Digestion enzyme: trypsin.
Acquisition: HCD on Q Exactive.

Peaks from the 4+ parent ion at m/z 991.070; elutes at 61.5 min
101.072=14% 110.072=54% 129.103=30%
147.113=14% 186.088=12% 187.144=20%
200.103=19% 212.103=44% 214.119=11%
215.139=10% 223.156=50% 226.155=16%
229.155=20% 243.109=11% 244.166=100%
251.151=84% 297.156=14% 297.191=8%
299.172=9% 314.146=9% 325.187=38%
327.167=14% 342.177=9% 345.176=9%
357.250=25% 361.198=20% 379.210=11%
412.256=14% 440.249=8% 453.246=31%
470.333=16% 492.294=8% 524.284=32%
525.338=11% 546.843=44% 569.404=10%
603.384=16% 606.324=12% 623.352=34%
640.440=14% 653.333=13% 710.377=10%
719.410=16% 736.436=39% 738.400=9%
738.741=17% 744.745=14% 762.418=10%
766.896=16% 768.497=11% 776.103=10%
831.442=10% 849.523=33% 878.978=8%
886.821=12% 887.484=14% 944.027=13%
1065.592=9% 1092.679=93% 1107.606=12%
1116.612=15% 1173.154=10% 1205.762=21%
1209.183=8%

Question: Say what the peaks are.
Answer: 147.113 (y(1) +K) | 244.166 (y(2) +P) | 357.250 (y(3) +L) | 470.333 (y(4) +L) | 569.404 (y(5) +V) | 640.440 (y(6) +A) | 768.497 (y(7) +Q) | 1092.679 (y(10) +PNI) | 546.843 (y(10) 2+) | 1205.762 (y(11) +L) | 603.384 (y(11) 2+) | 251.151 (b(2) +HL) | 379.210 (b(3) +Q) | 492.294 (b(4) +L) | 524.284 (b(9) 2+) | 653.333 (b(11) 2+ +EE) | 766.896 (b(13) 2+ +LN) | 887.484 (b(15) 2+ +KL) | 944.027 (b(16) 2+ +L) | 1065.592 (b(19) 2+ +SGV) | 129.103 (y(1)-H2O) | 226.155 (y(2)-H2O) | 361.198 (b(3)-H2O) | 878.978 (b(15)-NH3 2+) | 1107.606 (b(20)-NH3 2+) | 223.156 (a(2)) | 186.088 (internal QG) | 187.144 (internal TI-CO) | 200.103 (internal AQ) | 212.103 (internal PN) | 214.119 (internal GGV) | 215.139 (internal TI) | 243.109 (internal QGG) | 299.172 (internal QAV) | 314.146 (internal AQGG) | 325.187 (internal LPN) | 342.177 (internal QGGV) | 345.176 (internal SGVT) | 412.256 (internal QLAV) | 453.246 (internal PNIQ) | 623.352 (internal PNIQAV) | 101.072 (imm. Q) | 110.072 (imm. H)

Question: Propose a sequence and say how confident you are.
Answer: HLQLAVRNDEELNKLLSGVTIAQGGVLPNIQAVLLPK
Assignment confidence: very high, 99%

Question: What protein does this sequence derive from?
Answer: Histone H2A (BOX15_Mlig008896g1, A0A267E4M0), residues 135 to 171; it is shared, with other genes numbering 1.

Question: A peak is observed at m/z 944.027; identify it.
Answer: m/z 944.027 is labelled b(16) 2+, which refers to the first 16 residues (HLQLAVRNDEELNKLL), charge 2+.

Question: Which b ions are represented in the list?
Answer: b2, b3, b4, b9, b11, b13, b15, b16 and b19.